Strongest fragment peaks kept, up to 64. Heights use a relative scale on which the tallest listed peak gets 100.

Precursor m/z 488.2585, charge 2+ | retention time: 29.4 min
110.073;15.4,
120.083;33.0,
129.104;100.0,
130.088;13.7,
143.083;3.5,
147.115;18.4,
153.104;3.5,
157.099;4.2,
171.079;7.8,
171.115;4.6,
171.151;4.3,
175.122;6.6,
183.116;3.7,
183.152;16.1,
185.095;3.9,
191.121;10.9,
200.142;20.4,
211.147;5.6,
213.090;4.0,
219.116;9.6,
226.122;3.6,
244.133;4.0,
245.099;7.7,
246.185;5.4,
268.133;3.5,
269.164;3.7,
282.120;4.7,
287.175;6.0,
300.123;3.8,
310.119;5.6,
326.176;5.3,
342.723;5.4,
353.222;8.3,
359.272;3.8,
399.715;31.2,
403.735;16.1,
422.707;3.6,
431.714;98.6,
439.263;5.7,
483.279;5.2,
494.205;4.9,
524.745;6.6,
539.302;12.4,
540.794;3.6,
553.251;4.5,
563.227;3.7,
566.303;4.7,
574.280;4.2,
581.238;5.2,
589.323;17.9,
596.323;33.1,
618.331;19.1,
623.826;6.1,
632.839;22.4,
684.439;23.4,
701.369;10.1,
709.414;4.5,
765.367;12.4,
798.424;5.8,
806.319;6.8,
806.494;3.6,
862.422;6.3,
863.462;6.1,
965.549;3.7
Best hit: IPM(+15.99)SENIR
Probability correct: 98%
Modifications: oxidation on M3
Chemical formula: C40H70N12O14S
Matched intensity: 29%
Bonds covered: 4 of 7
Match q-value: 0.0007
From protein: Putative tRNA (cytidine(34)-2'-O)-methyltransferase (trmL, A0A1D2K9R3)
Protein positions: 125-132
Taxon: Brochothrix thermosphacta
Residues the ladder does not order: S4-I7
Peak identities:
m/z 175.122: y1
m/z 183.152: a2
m/z 211.147: b2
m/z 399.715: y7-CH4SO^2+
m/z 422.707: y7-H2O^2+
m/z 431.714: y7^2+
m/z 618.331: y5
m/z 701.369: y6-CH4SO
m/z 765.367: y6
m/z 798.424: y7-CH4SO
m/z 862.422: y7

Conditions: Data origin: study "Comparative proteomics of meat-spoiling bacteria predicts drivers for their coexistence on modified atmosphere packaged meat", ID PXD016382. Cells lysed in 8 M urea by bead beating, reduced (DTT), alkylated (chloroacetamide), trypsin digested, desalted; nanoLC C18 50 min gradient on Q Exactive HF-X, DDA, HCD, positive mode, label-free quantification. Sample details: material: bacterial cells; medium: meat simulation medium; time: exponential growth phase. The digesting enzyme was trypsin. Acquisition: HCD on Q Exactive HF-X.